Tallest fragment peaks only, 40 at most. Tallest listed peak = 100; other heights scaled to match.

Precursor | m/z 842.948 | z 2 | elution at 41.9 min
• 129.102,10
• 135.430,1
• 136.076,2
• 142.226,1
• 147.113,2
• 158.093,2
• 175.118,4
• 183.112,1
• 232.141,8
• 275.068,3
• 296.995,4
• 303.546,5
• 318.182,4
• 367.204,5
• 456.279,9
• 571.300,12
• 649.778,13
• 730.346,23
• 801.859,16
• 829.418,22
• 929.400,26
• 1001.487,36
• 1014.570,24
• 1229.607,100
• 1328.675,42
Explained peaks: 158.093 y1-NH3, 175.118 y1, 232.141 y2, 456.279 b4, 571.300 b5, 730.346 y8, 829.418 y9, 1001.487 y11, 1229.607 y13, 1328.675 y14
Proposed peptides:
#1 DLKVDLATVAGTGPN[+0.9840]GR - very likely
PTMs: deamidation on N15
Molecular formula: C71H121N21O26
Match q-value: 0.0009
Taxon: Chlamydomonas reinhardtii
Order not shown by the fragments: D1-K3, A7-T8, A10-N15

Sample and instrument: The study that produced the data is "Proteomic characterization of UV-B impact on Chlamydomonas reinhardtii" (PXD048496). Organism of origin: Chlamydomonas reinhardtii. The sample: material: cells, membrane-enriched pellet; treatment: UV-B; time: 16 h; medium: High Salt Medium. The proteins were cleaved with trypsin. Tandem mass spectra were obtained on Q Exactive HF.